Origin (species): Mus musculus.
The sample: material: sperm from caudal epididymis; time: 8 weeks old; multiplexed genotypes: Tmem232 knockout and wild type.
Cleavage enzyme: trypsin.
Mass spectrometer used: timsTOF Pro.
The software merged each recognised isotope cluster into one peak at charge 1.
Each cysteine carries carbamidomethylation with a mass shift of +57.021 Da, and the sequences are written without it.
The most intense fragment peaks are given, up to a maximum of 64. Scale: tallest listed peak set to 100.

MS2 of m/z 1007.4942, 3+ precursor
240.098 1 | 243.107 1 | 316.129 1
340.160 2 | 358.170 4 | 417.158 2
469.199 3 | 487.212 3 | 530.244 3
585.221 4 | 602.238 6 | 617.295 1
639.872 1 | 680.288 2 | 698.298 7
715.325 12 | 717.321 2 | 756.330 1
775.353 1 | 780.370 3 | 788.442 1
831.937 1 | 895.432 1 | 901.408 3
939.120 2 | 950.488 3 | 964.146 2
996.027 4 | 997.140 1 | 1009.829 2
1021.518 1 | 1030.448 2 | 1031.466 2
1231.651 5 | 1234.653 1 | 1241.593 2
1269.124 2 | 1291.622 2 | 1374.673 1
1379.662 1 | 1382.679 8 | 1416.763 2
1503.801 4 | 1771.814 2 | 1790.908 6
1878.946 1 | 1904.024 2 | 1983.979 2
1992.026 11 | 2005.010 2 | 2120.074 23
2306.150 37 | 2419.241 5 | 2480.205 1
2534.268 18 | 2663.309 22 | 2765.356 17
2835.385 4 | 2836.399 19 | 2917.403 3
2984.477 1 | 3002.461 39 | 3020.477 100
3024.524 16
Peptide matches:
- NAATEDLWESLESASGKPIAAVMNTWTK | very high, 99%
Intensity explained: 67%; Bonds covered: 16 of 27; Protein: Puromycin-sensitive aminopeptidase (Npepps, Q11011); Protein positions: 473-500; Species: Mus musculus; Residues the ladder does not order: N1-A2, E12-A14, G16-K17, P18-I19, A21-V22, M23-K28
Peaks accounted for: 3020.477 -> precursor; 2306.150 -> y21; 2120.074 -> y20; 2663.309 -> y24; 2534.268 -> y23; 715.325 -> b7; 1382.679 -> y25++; 698.298 -> b7-NH3; 1790.908 -> y17; 602.238 -> b6; 1231.651 -> y11; 2419.241 -> y22; 358.170 -> b4; 1503.801 -> y14; 2835.385 -> y26; 585.221 -> b6-NH3; 996.027 -> y19++; 780.370 -> y6; 901.408 -> b8; 487.212 -> b5; 950.488 -> y8; 469.199 -> b5-H2O; 1904.024 -> y18; 1416.763 -> y13; 1771.814 -> b17-H2O; 1030.448 -> b9; 340.160 -> b4-H2O; 1021.518 -> y9; 895.432 -> b17++; 316.129 -> internal WE; 240.098 -> b3-NH3